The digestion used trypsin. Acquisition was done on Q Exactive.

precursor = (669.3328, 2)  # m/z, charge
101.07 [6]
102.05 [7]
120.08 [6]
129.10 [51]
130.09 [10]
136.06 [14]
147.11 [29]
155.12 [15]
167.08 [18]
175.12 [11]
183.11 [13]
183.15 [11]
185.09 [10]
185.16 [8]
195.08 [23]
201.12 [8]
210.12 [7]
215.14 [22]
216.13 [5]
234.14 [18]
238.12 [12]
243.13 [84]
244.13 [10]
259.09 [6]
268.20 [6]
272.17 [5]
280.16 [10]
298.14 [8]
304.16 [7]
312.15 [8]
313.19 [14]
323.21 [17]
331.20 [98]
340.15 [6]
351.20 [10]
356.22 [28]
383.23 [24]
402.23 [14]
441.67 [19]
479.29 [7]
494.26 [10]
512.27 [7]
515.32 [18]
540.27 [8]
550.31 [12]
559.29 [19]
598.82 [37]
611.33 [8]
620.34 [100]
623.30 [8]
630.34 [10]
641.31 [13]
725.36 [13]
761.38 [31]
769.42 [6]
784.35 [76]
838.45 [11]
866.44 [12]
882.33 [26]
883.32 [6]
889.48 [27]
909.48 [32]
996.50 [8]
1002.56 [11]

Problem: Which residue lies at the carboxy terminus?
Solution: Lysine [K].

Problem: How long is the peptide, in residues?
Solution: A total of 12 residues.

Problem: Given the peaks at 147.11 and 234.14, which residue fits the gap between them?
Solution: Gap of 87.03 observed, consistent with residue mass 87.03 for serine (S).

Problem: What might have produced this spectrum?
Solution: AS(ph)PIKMDLAPSK
Certainty: 99%

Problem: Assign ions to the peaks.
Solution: y1 (147.11), y2 (234.14), y3 (331.20), y4 (402.23), y5 (515.32), y6 (630.34), y7 (761.38), y8 (889.48), y9 (1002.56), y10(2+) (550.31), y1-18 (129.10), y1-17 (130.09), y2-18 (216.13), y3-18 (313.19), b3-98 (238.12), b4-98 (351.20), b5-98 (479.29), b7-98 (725.36), b8-98 (838.45), b9-98 (909.48), precursor-98(2+) (620.34), internal-PS-18 (167.08), internal-PS (185.09)

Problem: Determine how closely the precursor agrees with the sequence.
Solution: m/z (calc) = 669.3304; error = +3.6 ppm.

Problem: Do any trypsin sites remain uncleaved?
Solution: 1 missed: after K5.

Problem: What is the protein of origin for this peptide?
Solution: Microtubule-associated protein (MAP4, F7BEU8, Macaca mulatta), residues 366 to 377; it is shared, with other genes numbering 2.